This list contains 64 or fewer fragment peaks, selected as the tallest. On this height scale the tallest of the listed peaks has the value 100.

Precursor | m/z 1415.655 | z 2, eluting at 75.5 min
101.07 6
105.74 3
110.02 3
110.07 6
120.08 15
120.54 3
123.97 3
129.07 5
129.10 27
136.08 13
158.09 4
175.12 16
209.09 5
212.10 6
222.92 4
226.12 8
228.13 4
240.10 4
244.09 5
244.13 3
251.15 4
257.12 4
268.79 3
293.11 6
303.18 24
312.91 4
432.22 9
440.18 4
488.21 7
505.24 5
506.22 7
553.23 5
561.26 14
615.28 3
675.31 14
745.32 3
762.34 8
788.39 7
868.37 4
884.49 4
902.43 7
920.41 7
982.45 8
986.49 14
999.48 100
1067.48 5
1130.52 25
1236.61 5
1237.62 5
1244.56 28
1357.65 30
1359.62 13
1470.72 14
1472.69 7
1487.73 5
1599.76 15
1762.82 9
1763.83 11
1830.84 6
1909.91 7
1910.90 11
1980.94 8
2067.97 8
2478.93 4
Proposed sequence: FN(deam)KDQQSAFYEILNMPNLNEEQR isolated at M+1 (high, 85%)
Mods: deamidation on N2
Chemical formula: C123H185N33O42S
Theoretical neutral mass: 2828.3076 Da
Bonds covered: 18 of 22
Source protein: Immunoglobulin G-binding protein A (spa, P38507)
Measured neutral mass: 2829.295 Da (M+1 peak)
Peaks accounted for: y8 = 999.48, y11 = 1357.65, y10 = 1244.56, y9 = 1130.52, y2 = 303.18, y1 = 175.12, F immonium = 120.08, y13 = 1599.76, y5 = 675.31, y12 = 1470.72, y4 = 561.26, Y immonium = 136.08, y14 isotope = 1763.83, y15 isotope = 1910.90, y3 = 432.22, y14 = 1762.82, b6 = 762.34, y16 = 1980.94, y8-NH3 = 982.45, y17 = 2067.97, y6 = 788.39, y7 = 902.43, b8 = 920.41, b4 = 506.22, y15 = 1909.91, b4-H2O = 488.21, int PN = 212.10, Q immonium = 101.07, int YE = 293.11, b15 = 1830.84, b9 = 1067.48, int DQ = 244.09, int FYE = 440.18, y1-NH3 = 158.09, int QQ = 257.12, int LN = 228.13, int N(deam)K = 244.13, b6-NH3 = 745.32

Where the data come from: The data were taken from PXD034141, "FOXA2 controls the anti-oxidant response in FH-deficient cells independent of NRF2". The sample was obtained from Mus musculus. Sample details: strain: Fh1-/- clone 1 cell line; material: cells; genotype: Fh1 knockout; treatment: normal IgG pull-down; time: 48 hours culture; extract: RIME immunoprecipitation, on-bead tryptic digest. The protease used was trypsin. Fragmentation by HCD; spectra measured on Q Exactive HF.